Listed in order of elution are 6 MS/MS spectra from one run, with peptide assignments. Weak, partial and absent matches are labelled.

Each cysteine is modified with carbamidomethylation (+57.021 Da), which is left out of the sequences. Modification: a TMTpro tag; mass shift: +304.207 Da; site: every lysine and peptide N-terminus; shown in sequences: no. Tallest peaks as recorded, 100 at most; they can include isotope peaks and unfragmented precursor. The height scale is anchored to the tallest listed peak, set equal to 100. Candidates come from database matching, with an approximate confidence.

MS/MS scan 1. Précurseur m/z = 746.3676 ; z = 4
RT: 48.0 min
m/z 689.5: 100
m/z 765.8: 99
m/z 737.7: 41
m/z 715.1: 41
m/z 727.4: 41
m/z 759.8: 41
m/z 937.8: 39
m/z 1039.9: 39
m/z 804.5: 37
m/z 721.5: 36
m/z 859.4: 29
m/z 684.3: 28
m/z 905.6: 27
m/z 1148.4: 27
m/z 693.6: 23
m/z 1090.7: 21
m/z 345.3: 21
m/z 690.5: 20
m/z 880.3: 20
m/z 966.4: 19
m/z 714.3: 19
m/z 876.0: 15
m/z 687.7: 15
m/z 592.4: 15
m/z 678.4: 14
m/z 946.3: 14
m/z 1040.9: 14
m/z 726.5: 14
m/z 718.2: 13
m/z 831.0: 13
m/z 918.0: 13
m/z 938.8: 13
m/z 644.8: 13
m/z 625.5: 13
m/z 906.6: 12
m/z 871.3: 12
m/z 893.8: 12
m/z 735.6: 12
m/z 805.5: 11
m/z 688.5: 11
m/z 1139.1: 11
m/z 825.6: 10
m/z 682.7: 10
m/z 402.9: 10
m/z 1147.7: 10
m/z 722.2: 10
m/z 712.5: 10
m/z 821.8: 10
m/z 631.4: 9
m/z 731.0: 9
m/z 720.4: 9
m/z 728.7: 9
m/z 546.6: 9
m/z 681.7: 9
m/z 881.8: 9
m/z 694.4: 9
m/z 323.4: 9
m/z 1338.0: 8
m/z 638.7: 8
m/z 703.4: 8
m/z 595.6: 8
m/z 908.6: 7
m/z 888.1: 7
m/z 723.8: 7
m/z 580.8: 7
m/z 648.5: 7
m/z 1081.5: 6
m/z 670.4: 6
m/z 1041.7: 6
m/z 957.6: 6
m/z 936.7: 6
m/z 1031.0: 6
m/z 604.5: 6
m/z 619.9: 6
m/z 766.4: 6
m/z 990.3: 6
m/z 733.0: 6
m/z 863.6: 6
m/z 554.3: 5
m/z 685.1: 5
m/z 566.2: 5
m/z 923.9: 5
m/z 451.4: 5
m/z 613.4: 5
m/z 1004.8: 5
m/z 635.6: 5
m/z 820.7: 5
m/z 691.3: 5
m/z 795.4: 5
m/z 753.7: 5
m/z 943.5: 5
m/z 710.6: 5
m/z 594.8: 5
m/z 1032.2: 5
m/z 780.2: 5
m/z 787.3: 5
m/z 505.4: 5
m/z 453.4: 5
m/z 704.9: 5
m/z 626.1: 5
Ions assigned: y6²⁺ = 345.3 | y7²⁺ = 402.9 | y8²⁺ = 453.4 | y4 = 505.4 | y5 = 592.4 | b9²⁺ = 631.4 | y6 = 689.5 | y6 iso1 = 690.5 | b12²⁺ = 780.2 | y7 = 804.5 | y7 iso1 = 805.5 | b14-H2O²⁺ = 871.3 | b14²⁺ = 880.3 | y8 = 905.6 | y8 iso1 = 906.6 | b15²⁺ = 937.8 | b16²⁺ = 966.4 | y19²⁺ = 1004.8 | b17²⁺ = 1039.9 | b19²⁺ = 1147.7
Peptide candidates:
* VGETFHASQPSLTVDGFTDPSNSER [0.99]

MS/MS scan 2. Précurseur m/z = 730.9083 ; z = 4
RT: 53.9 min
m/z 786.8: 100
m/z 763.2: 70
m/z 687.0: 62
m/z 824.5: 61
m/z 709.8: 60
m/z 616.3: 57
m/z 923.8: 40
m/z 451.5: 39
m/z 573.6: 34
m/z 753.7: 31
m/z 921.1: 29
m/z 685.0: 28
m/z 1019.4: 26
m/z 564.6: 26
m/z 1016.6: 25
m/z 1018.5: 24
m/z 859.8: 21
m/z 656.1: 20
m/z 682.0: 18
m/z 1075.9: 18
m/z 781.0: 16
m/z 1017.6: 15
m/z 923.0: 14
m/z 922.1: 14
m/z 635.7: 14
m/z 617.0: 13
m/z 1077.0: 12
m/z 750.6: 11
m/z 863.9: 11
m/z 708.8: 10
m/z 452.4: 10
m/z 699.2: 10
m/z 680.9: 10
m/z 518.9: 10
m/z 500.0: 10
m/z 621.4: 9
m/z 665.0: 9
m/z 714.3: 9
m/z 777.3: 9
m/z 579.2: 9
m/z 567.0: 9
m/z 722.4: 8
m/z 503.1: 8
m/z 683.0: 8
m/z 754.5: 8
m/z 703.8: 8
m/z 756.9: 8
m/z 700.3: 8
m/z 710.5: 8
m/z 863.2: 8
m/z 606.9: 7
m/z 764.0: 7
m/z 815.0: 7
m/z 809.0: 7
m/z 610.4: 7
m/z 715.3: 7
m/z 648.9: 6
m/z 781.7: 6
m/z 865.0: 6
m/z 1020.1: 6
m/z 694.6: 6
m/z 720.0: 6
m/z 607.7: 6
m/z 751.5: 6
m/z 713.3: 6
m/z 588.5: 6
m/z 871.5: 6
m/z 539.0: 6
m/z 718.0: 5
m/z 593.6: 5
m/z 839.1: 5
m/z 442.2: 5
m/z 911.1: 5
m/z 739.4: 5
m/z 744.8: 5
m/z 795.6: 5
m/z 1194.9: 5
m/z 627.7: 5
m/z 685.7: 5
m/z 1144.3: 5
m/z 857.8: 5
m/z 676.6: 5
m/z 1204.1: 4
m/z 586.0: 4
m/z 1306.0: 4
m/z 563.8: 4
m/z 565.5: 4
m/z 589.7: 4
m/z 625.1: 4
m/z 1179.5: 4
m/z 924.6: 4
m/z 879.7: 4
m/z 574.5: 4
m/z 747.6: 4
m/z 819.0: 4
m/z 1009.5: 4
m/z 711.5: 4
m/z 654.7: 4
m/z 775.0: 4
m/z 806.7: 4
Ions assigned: y1 = 451.5 | y1 iso1 = 452.4 | y2 = 564.6 | y2 iso1 = 565.5 | b10³⁺ = 573.6 | b11³⁺ = 616.3 | y3 = 635.7 | b7²⁺ = 685.0 | b13³⁺ = 687.0 | y10²⁺ = 708.8 | a1 = 709.8 | y4 = 750.6 | y4 iso1 = 751.5 | b8²⁺ = 753.7 | b15³⁺ = 763.2 | y11²⁺ = 777.3 | b16³⁺ = 786.8 | b17³⁺ = 824.5 | b10²⁺ = 859.8 | y5 = 863.9 | y5 iso1 = 865.0 | b11²⁺ = 923.8 | y7 = 1075.9 | y7 iso1 = 1077.0 | b16²⁺ = 1179.5
Peptide candidates:
* KMNGTLDHPDQPDLDAIK [0.85]

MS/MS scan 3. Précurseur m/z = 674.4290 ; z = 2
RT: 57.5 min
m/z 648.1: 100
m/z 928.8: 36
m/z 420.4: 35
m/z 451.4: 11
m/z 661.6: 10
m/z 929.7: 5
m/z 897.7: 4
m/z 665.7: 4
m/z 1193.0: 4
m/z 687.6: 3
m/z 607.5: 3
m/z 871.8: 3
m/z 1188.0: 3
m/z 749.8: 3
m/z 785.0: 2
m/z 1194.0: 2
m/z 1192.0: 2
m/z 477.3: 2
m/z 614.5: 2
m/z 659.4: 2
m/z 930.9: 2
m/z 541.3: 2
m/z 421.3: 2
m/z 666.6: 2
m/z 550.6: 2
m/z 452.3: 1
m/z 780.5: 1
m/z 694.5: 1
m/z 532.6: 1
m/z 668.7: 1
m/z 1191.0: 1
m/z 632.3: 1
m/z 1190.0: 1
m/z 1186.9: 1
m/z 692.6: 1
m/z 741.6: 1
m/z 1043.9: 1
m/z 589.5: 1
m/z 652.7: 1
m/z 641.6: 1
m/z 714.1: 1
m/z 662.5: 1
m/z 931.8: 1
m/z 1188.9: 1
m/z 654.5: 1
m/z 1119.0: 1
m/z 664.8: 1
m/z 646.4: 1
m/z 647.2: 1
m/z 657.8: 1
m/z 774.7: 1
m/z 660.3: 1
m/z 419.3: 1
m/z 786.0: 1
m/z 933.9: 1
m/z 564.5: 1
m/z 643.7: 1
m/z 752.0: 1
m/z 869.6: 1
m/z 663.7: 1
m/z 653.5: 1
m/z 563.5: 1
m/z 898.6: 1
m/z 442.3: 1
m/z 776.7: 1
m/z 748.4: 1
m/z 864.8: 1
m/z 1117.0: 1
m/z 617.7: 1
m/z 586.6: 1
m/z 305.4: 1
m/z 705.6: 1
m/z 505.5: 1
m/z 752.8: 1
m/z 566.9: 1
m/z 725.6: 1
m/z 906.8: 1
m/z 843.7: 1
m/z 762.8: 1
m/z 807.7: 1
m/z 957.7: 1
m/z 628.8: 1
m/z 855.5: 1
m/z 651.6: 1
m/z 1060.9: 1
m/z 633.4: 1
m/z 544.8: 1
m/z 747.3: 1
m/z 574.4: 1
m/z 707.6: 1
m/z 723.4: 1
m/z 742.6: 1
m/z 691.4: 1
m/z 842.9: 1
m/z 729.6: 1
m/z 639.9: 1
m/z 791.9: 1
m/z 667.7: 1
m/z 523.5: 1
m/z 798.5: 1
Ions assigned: b1 = 420.4 | b1 iso1 = 421.3 | y1 = 451.4 | y1 iso1 = 452.3 | y3 = 661.6 | y3 iso1 = 662.5 | precursor-H2O²⁺ = 665.7 | b4 = 687.6 | y5 = 871.8 | b6 = 897.7 | b6 iso1 = 898.6 | y6 = 928.8 | y6 iso1 = 929.7
Peptide candidates:
* DGLPLPK [0.75]

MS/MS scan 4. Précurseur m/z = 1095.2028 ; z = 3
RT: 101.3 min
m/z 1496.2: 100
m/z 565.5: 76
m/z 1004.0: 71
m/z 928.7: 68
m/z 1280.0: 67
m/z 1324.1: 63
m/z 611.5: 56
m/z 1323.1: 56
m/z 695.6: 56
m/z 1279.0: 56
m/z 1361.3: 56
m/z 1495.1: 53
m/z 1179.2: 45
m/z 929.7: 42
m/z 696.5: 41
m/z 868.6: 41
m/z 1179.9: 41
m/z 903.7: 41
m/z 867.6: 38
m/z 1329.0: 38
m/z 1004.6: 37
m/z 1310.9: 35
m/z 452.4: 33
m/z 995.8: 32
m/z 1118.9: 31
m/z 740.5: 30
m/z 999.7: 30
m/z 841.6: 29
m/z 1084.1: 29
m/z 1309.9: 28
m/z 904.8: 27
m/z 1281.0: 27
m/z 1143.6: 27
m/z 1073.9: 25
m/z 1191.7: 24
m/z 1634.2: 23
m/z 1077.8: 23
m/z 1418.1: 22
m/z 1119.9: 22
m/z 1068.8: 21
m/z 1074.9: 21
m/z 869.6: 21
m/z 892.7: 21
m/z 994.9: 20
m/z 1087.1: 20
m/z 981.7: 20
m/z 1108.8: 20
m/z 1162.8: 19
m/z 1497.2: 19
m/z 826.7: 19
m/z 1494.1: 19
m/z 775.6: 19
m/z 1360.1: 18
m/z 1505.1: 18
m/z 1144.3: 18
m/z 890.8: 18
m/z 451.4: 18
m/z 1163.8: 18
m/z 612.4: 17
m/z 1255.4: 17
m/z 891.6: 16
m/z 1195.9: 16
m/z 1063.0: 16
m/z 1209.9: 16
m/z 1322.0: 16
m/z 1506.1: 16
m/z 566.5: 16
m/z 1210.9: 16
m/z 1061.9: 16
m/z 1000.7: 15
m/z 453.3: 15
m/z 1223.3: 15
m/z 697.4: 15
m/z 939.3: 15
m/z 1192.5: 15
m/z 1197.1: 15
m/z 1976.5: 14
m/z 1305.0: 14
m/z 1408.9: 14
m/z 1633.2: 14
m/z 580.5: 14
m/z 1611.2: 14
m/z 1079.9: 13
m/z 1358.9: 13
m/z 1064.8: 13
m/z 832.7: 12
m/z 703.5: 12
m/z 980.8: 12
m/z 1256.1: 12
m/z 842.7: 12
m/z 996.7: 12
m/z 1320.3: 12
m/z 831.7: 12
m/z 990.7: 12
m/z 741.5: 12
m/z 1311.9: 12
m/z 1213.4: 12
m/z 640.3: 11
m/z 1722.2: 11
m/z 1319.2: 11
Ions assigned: y1 = 451.4 | b1 = 452.4 | b2 = 565.5 | b2 iso1 = 566.5 | y2 = 611.5 | y2 iso1 = 612.4 | y3 = 740.5 | y3 iso1 = 741.5 | b4 = 775.6 | y12²⁺ = 826.7 | y4 = 841.6 | y4 iso1 = 842.7 | y14²⁺ = 890.8 | b5 = 903.7 | b5 iso1 = 904.8 | y5 = 928.7 | y5 iso1 = 929.7 | y6-H2O = 981.7 | b6 = 990.7 | y6 = 999.7 | y6 iso1 = 1000.7 | y16²⁺ = 1004.0 | b17²⁺ = 1061.9 | b7 = 1118.9 | b7 iso1 = 1119.9 | y7 = 1162.8 | y7 iso1 = 1163.8 | b20-H2O²⁺ = 1213.4 | y20²⁺ = 1255.4 | b8 = 1279.0 | y8 = 1309.9 | b9-NH3 = 1358.9 | y9 = 1408.9 | b10 = 1505.1 | b10 iso1 = 1506.1 | b12 = 1633.2
Peptide candidates:
* FLPLQSQCPEGAGDAVM(+15.99)YASTECK [0.99]

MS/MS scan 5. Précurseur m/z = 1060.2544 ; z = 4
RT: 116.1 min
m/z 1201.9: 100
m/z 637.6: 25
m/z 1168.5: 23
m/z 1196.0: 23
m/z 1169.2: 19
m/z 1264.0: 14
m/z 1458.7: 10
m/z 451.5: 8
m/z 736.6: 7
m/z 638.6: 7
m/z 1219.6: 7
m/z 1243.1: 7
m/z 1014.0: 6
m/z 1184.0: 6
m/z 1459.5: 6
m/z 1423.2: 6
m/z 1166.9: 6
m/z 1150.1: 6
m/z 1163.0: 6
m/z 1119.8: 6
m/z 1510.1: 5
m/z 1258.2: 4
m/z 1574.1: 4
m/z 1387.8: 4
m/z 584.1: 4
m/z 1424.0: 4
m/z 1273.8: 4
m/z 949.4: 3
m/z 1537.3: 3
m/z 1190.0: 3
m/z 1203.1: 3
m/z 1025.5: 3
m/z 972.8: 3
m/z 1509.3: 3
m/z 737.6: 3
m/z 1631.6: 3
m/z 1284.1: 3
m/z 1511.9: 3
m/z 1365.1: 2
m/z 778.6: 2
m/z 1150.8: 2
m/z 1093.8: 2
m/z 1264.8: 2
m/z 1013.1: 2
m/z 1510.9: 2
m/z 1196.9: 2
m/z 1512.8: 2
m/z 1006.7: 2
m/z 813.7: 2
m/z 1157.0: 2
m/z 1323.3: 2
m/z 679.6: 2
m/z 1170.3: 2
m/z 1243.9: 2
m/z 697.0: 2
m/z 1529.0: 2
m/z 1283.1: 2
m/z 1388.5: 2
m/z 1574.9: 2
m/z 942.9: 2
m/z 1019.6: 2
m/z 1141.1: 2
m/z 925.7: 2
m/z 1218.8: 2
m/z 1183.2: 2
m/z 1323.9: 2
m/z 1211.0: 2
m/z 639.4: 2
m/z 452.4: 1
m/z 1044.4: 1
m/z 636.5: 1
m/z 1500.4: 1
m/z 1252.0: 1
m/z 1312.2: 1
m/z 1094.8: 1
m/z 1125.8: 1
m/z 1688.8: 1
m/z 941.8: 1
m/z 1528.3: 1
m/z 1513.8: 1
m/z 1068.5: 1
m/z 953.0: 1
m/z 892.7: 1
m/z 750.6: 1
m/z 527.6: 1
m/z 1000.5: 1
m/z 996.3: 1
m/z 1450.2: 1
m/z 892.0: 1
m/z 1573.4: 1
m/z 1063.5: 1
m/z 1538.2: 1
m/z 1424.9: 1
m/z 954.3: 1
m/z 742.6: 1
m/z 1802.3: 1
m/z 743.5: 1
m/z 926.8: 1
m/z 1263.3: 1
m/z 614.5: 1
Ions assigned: y1 = 451.5 | y1 iso1 = 452.4 | y2 = 637.6 | y2 iso1 = 638.6 | y3 = 736.6 | y3 iso1 = 737.6 | b5 = 778.6 | y6 = 1093.8 | y6 iso1 = 1094.8 | b8 = 1166.9 | y17²⁺ = 1168.5 | b9 = 1264.0 | b9 iso1 = 1264.8
Peptide candidates:
* GLSSEFQIPTASEDHSGSYWCEAATEDNQVWK [0.90]

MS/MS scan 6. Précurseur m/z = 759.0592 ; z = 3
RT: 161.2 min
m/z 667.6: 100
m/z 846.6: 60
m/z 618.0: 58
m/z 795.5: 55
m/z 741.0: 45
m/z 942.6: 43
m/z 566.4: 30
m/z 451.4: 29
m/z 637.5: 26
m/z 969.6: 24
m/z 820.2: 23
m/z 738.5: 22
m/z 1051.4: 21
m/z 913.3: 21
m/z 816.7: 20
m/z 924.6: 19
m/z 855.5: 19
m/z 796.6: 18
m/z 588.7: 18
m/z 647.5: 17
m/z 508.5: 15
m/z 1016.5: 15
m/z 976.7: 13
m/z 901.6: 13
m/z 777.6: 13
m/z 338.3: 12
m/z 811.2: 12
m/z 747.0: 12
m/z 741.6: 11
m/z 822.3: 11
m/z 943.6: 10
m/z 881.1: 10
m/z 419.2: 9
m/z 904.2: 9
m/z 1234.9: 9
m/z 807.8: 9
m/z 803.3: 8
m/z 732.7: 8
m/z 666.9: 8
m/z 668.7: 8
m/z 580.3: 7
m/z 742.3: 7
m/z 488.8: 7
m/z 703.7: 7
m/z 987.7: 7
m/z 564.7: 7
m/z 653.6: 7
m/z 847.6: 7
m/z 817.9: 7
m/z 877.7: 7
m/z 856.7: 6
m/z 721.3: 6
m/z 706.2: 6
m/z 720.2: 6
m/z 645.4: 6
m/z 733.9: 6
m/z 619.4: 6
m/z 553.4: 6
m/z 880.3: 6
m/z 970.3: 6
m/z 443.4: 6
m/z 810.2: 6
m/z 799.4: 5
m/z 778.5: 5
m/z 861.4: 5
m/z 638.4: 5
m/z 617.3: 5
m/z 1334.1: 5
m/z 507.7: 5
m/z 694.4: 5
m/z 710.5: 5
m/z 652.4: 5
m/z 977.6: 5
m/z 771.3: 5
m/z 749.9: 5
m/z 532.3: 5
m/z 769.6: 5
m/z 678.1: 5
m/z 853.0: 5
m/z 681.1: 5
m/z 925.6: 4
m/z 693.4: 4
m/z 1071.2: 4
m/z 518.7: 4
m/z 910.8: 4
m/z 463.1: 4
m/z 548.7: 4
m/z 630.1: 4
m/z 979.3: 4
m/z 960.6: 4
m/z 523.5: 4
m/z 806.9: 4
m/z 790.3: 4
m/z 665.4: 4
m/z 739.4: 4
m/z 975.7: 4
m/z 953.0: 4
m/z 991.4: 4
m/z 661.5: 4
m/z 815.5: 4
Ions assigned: y2 = 338.3 | y3 = 451.4 | y4 = 566.4 | b8²⁺ = 618.0 | y5 = 637.5 | y5 iso1 = 638.4 | b9²⁺ = 667.6 | b4 = 703.7 | y6 = 738.5 | y6 iso1 = 739.4 | b10²⁺ = 741.0 | y7-H2O = 777.6 | y7-H2O iso1 = 778.5 | y7 = 795.5 | y7 iso1 = 796.6 | b12-H2O²⁺ = 811.2 | b5 = 816.7 | b5 iso1 = 817.9 | b12²⁺ = 820.2 | b13-H2O²⁺ = 846.6 | b13²⁺ = 855.5 | b14-H2O²⁺ = 904.2 | b14²⁺ = 913.3 | y8-H2O = 924.6 | y8 = 942.6 | y8 iso1 = 943.6 | b15²⁺ = 969.6 | b6 = 976.7 | b6 iso1 = 977.6 | b16²⁺ = 1051.4 | b8 = 1234.9
Peptide candidates:
* GLLDLCEEVFGTADLYR [0.99]

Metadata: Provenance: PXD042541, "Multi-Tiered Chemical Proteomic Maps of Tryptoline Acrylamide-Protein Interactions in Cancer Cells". The sample under study is from Homo sapiens. The study maps protein targets of stereochemically defined, alkyne-tagged tryptoline acrylamide electrophiles (stereoprobes) in human cancer cells. It combines protein-directed and cysteine-directed activity-based protein profiling of compound-treated cells. Each run appears to combine several compound treatments in one multiplexed sample. Proteolytic enzyme: trypsin. The peptide ions were fragmented by CID. Expect fragment mass errors of up to 0.5 m/z.